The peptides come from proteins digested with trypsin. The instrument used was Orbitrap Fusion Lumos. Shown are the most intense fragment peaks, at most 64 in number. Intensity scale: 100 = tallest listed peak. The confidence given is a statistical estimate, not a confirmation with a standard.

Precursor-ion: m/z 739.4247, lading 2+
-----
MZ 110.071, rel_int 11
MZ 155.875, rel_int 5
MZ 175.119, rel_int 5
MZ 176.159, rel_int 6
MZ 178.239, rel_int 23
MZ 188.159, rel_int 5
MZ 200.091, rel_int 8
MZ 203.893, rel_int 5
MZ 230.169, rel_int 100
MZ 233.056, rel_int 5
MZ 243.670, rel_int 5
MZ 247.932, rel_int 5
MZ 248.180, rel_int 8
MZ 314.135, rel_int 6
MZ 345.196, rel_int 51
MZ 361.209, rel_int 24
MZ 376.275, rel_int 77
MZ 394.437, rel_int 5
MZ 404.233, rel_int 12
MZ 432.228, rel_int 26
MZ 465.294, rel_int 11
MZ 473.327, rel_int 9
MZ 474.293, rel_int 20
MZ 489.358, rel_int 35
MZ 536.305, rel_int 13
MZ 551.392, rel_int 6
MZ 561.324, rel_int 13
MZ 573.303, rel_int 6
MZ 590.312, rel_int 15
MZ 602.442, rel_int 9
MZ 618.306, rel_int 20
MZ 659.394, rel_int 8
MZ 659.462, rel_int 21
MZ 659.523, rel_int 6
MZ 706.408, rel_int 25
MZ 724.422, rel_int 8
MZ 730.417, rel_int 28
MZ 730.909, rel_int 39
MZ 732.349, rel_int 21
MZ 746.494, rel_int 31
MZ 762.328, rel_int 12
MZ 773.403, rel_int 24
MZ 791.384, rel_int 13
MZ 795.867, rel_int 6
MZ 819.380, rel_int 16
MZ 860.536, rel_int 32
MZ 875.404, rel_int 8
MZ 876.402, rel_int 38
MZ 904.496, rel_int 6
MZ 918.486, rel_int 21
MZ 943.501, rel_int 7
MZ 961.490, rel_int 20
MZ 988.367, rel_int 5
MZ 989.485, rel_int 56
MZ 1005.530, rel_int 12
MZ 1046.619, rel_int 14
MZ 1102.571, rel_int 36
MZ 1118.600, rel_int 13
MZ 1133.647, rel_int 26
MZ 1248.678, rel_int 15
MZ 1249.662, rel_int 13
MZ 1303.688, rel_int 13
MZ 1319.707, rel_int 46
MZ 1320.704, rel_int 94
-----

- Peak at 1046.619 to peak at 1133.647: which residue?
  Between the peaks lies a gap of 87.028, matching serine (S), for which the residue mass is 87.032.

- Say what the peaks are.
  y1 (376.275) | y2 (489.358) | y3 (602.442) | y4 (659.462) | y5 (746.494) | y6 (860.536) | y7 (1046.619) | y8 (1133.647) | b1 (345.196) | b2 (432.228) | b3 (618.306) | b4 (732.349) | b5 (819.380) | b6 (876.402) | b7 (989.485) | b8 (1102.571) | a2 (404.233) | a3 (590.312) | a5 (791.384) | a7 (961.490) | precursor-H2O^2 (730.417) | precursor-NH3^2 (730.909) | intact tag (230.169)

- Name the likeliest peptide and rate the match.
  (tmt)-DSWNSGIIK(tmt)
Estimated confidence: secure, 99%

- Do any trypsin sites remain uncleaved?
  Missed sites: 0.

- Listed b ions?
  b1, b2, b3, b4, b5, b6, b7 and b8.